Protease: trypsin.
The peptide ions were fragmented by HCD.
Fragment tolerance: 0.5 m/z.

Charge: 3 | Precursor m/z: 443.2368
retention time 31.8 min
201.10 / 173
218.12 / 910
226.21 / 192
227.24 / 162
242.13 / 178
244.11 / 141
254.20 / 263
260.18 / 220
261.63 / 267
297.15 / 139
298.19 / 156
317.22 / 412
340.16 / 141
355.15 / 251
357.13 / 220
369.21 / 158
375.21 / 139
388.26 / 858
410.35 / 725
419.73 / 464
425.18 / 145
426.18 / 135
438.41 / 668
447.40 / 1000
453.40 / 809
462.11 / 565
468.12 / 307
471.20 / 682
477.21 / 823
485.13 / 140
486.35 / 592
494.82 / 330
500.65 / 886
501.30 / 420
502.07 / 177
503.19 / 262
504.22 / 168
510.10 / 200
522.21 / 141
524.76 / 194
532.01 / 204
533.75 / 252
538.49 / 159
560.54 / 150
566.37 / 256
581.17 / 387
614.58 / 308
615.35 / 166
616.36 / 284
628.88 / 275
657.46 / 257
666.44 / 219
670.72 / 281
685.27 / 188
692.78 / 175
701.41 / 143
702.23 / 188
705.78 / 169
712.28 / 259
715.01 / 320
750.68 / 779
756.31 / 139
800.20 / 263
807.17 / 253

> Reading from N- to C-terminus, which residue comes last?
Lysine [K].

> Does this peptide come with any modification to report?
Modifications to report: none.

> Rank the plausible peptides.
KPEPEMLQDLK
Posterior probability: 99%

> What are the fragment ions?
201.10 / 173 [?]
218.12 / 910 [?]
226.21 / 192 [b2]
227.24 / 162 [?]
242.13 / 178 [?]
244.11 / 141 [?]
254.20 / 263 [?]
260.18 / 220 [y2]
261.63 / 267 [?]
297.15 / 139 [?]
298.19 / 156 [?]
317.22 / 412 [?]
340.16 / 141 [?]
355.15 / 251 [b3]
357.13 / 220 [?]
369.21 / 158 [?]
375.21 / 139 [y3]
388.26 / 858 [?]
410.35 / 725 [?]
419.73 / 464 [?]
425.18 / 145 [?]
426.18 / 135 [?]
438.41 / 668 [?]
447.40 / 1000 [?]
453.40 / 809 [?]
462.11 / 565 [?]
468.12 / 307 [?]
471.20 / 682 [?]
477.21 / 823 [b8^2+]
485.13 / 140 [?]
486.35 / 592 [?]
494.82 / 330 [?]
500.65 / 886 [?]
501.30 / 420 [?]
502.07 / 177 [?]
503.19 / 262 [y4]
504.22 / 168 [?]
510.10 / 200 [?]
522.21 / 141 [?]
524.76 / 194 [?]
532.01 / 204 [?]
533.75 / 252 [?]
538.49 / 159 [?]
560.54 / 150 [?]
566.37 / 256 [?]
581.17 / 387 [b5]
614.58 / 308 [?]
615.35 / 166 [?]
616.36 / 284 [y5]
628.88 / 275 [?]
657.46 / 257 [?]
666.44 / 219 [?]
670.72 / 281 [?]
685.27 / 188 [?]
692.78 / 175 [?]
701.41 / 143 [?]
702.23 / 188 [?]
705.78 / 169 [?]
712.28 / 259 [b6]
715.01 / 320 [?]
750.68 / 779 [?]
756.31 / 139 [?]
800.20 / 263 [?]
807.17 / 253 [?]

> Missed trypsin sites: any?
No, none.